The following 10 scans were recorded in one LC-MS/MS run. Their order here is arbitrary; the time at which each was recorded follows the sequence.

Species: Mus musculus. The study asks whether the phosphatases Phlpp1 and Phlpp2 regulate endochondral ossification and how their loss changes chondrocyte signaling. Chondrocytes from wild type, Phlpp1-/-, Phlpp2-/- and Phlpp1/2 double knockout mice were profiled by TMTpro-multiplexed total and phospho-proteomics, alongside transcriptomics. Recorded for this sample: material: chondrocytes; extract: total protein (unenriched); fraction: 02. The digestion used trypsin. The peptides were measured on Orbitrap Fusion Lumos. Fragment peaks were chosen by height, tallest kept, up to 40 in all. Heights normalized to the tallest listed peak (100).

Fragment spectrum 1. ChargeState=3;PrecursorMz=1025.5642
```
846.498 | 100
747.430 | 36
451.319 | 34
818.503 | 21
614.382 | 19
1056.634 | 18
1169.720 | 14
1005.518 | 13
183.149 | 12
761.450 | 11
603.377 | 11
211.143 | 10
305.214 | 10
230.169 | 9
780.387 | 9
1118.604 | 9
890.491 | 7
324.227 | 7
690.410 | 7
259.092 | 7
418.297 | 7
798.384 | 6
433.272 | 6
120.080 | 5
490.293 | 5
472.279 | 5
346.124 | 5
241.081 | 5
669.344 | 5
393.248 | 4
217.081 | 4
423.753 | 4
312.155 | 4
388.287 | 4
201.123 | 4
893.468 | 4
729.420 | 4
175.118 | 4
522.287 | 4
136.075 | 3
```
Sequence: (tmtpro)-QGLSGVPILSEEELSLLDEFYK(tmtpro)
Reliability: 99%
Close rivals: none close
Peak assignments:
120.080  imm(F)
136.075  imm(Y)
183.149  int(PI-CO)
201.123  int(LS)
211.143  int(PI)
217.081  int(SE)
241.081  int(EE-H2O)
259.092  int(EE)
305.214  whole tag
324.227  int(PIL)
346.124  int(SEE)
433.272  b1
451.319  y1
472.279  b2-H2O
490.293  b2
603.377  b3
614.382  y2
669.344  int(PILSEE)
690.410  b4
729.420  b5-H2O
747.430  b5
761.450  y3
818.503  a6
846.498  b6
890.491  y4
1005.518  y5
1056.634  b8
1118.604  y6
1169.720  b9
tR = 131.9 min

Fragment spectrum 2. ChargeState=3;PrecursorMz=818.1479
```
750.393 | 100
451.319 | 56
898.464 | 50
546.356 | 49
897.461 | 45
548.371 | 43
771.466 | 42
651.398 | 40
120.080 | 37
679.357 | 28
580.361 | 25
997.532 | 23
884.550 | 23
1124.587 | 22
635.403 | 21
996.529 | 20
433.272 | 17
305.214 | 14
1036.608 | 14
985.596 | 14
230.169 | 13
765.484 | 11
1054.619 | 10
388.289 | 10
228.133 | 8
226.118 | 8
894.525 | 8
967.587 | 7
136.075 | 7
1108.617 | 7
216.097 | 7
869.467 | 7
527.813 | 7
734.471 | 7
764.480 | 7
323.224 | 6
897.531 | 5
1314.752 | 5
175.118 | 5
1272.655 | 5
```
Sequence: (tmtpro)-QLPQLTSLELQYVSPK(tmtpro)
Reliability: 99%
Close rivals: none close
Peak assignments:
136.075  imm(Y)
305.214  whole tag
433.272  b1
451.319  y1
546.356  b2
548.371  y2
635.403  y3
734.471  y4
771.466  b4
884.550  b5
897.531  y5
967.587  b6-H2O
985.596  b6
1054.619  b7-H2O
1314.752  b9
Likely interfering peptide: (tmtpro)-STGEAFVQFASQEIAEK(tmtpro) (3+, m/z 817.44): y2 580.361, y3 651.398, b4 679.357, b5 750.393, y4 764.480, b6 897.461, b7 996.529, y7 1108.617, b8 1124.587
tR = 111.5 min

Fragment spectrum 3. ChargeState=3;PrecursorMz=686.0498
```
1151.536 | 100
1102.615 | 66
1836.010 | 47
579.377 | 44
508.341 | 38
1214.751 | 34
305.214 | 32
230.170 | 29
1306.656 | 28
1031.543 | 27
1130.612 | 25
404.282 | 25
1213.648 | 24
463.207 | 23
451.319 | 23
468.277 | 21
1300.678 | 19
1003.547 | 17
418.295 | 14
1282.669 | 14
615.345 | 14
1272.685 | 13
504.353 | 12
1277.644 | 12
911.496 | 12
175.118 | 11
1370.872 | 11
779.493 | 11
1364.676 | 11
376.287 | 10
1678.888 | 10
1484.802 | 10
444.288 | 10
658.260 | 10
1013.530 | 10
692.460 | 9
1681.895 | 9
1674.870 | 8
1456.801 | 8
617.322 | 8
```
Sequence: (tmtpro)-RPGEEGTVM(ox)SLAGK(tmtpro)
Reliability: 99%
Close rivals: none close
Peak assignments:
305.214  whole tag
451.319  y1
508.341  y2
579.377  y3
692.460  y4
779.493  y5
1003.547  a7
1013.530  b7-H2O
1031.543  b7
1102.615  a8
1130.612  b8
1213.648  b9-CH4SO
1277.644  b9
1300.678  b10-CH4SO
1364.676  b10
1484.802  b12-CH4SO
tR = 56.7 min

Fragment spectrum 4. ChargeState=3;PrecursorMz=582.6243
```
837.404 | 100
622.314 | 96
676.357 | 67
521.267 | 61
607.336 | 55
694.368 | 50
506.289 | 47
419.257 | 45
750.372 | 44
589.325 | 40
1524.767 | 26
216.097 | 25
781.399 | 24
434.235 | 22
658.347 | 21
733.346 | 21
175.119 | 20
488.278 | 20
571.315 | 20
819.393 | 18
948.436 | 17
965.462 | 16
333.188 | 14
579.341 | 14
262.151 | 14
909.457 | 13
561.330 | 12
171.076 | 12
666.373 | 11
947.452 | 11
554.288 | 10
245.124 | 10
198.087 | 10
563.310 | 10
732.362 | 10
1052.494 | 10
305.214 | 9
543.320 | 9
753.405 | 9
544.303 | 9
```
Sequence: (tmtpro)-NSTSSQSQTSTASR
Reliability: 99%
Close rivals: none close
Peak assignments:
175.119  y1
198.087  int(SQ-H2O)
216.097  int(SQ)
245.124  y2-NH3
262.151  y2
305.214  whole tag
333.188  y3
419.257  b1
434.235  y4
488.278  b2-H2O
506.289  b2
521.267  y5
579.341  a3
589.325  b3-H2O
607.336  b3
622.314  y6
666.373  a4
676.357  b4-H2O
694.368  b4
732.362  y7-H2O
733.346  y7-NH3
750.372  y7
753.405  a5
781.399  b5
819.393  y8-H2O
837.404  y8
909.457  b6
947.452  y9-H2O
948.436  y9-NH3
965.462  y9
1052.494  y10
tR = 15.6 min

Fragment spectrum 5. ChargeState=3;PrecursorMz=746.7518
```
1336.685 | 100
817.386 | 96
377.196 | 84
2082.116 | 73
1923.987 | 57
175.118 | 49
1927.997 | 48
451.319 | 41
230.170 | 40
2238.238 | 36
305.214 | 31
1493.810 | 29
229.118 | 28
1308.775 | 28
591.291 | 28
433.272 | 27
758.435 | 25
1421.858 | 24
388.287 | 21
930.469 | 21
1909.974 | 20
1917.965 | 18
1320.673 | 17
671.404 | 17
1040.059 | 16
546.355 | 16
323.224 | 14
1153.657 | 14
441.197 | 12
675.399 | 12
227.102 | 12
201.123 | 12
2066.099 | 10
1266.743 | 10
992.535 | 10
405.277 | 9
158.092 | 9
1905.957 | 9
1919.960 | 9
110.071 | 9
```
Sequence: (tmtpro)-QLESNK(tmtpro)IPEVDMAR
Reliability: 99%
Close rivals: none close
Peak assignments:
158.092  y1-NH3
175.118  y1
305.214  whole tag
377.196  y3
405.277  a1
433.272  b1
441.197  int(PEVD)
546.355  b2
591.291  y5
675.399  b3
817.386  y7
930.469  y8
1308.775  b6
1421.858  b7
2238.238  p
tR = 74.2 min

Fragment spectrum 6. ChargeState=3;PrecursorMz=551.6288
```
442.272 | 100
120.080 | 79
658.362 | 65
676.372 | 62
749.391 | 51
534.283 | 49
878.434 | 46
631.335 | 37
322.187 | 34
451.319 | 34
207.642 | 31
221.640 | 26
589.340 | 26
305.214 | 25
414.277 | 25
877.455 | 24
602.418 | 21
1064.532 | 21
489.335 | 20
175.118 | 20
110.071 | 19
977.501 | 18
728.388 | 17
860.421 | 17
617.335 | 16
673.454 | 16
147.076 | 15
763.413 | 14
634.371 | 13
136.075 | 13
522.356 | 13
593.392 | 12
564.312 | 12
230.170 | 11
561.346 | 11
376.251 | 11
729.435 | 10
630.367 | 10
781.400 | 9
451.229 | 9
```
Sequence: (tmtpro)-HFSVEGQLEFR
Reliability: 99%
Close rivals: none close
Peak assignments:
110.071  imm(H)
120.080  imm(F)
175.118  y1
221.640  b1++
305.214  whole tag
322.187  y2
414.277  a1
442.272  b1
451.229  y3
561.346  a2
564.312  y4
589.340  b2
658.362  b3-H2O
676.372  b3
749.391  y6
860.421  y7-H2O
878.434  y7
977.501  y8
1064.532  y9
Likely interfering peptide: (tmtpro)-SLEENLAAAK(tmtpro) (3+, m/z 551.99): y1 451.319, y2 522.356, y3 593.392, b3 634.371, b4 763.413, b5 877.455
tR = 76.0 min

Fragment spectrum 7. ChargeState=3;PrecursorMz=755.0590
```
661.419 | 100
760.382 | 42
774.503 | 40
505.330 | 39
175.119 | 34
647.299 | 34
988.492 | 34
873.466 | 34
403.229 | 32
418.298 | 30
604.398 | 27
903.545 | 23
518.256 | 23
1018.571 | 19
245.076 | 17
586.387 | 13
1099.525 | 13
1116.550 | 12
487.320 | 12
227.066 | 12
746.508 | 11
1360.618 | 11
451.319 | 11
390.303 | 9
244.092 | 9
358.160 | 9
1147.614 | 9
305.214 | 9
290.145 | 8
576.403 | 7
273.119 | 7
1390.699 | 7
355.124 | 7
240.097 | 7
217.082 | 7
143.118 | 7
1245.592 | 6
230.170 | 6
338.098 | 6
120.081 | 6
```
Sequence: (tmtpro)-LSVGLEDEQDLLEDLDR
Reliability: 99%
Close rivals: none close
Peak assignments:
175.119  y1
217.082  int(ED-CO)
227.066  int(ED-H2O)
244.092  int(QD)
245.076  int(ED)
273.119  y2-NH3
290.145  y2
305.214  whole tag
358.160  int(LED)
390.303  a1
403.229  y3
418.298  b1
487.320  b2-H2O
505.330  b2
518.256  y4
576.403  a3
586.387  b3-H2O
604.398  b3
647.299  y5
661.419  b4
746.508  a5
760.382  y6
774.503  b5
873.466  y7
903.545  b6
988.492  y8
1018.571  b7
1099.525  y9-NH3
1116.550  y9
1147.614  b8
1245.592  y10
1360.618  y11
1390.699  b10
tR = 116.4 min

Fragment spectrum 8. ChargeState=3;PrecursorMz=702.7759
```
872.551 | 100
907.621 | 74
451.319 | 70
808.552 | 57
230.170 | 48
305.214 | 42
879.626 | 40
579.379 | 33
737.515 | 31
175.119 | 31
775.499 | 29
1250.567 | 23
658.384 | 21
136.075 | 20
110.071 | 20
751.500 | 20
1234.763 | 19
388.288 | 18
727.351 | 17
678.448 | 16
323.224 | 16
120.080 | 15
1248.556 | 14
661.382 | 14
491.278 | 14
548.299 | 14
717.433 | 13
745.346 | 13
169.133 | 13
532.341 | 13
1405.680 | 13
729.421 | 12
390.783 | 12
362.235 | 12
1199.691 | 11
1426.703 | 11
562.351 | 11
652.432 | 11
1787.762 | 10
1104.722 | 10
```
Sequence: (tmtpro)-K(tmtpro)AVPTEPPVQK(tmtpro)
Reliability: 99%
Close rivals: none close
Peak assignments:
305.214  whole tag
451.319  y1
562.351  y2-NH3
579.379  y2
678.448  y3
737.515  b1
775.499  y4
808.552  b2
872.551  y5
879.626  a3
907.621  b3
1199.691  y8
1234.763  b6
tR = 62.3 min

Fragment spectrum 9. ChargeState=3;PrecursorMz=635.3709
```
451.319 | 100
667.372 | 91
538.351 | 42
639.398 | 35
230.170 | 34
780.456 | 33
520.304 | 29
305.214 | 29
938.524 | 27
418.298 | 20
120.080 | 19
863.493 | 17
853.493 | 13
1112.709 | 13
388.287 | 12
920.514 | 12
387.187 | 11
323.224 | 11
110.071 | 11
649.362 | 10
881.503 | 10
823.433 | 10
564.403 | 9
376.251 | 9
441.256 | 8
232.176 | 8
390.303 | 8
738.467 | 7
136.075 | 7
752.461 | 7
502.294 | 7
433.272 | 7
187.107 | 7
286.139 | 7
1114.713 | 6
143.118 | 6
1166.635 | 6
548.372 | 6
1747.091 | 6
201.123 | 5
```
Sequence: (tmtpro)-AGSFITGIDVTSK(tmtpro)
Reliability: 99%
Close rivals: none close
Peak assignments:
120.080  imm(F)
201.123  int(VT)
286.139  int(GID)
305.214  whole tag
376.251  b1
387.187  int(TGID)
433.272  b2
451.319  y1
502.294  b3-H2O
520.304  b3
538.351  y2
639.398  y3
649.362  b4-H2O
667.372  b4
738.467  y4
752.461  a5
780.456  b5
853.493  y5
863.493  b6-H2O
881.503  b6
920.514  b7-H2O
938.524  b7
1166.635  b9
tR = 96.4 min

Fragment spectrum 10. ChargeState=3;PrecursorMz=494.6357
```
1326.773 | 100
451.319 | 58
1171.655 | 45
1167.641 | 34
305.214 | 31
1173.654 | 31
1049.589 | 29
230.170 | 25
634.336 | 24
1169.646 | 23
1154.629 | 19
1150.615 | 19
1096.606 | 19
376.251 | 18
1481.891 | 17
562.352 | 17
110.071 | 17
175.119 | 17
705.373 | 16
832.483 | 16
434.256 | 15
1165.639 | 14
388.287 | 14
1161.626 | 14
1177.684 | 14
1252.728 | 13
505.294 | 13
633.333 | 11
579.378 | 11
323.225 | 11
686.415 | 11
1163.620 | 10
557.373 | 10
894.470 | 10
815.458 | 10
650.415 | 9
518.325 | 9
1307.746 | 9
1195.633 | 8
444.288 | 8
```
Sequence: (tmtpro)-RLEEAQK(tmtpro)
Reliability: 98%
Close rivals: none close
Peak assignments:
305.214  whole tag
451.319  y1
557.373  b2-NH3
562.352  y2-NH3
579.378  y2
650.415  y3
686.415  b3-NH3
815.458  b4-NH3
832.483  b4
1481.891  p
tR = 39.8 min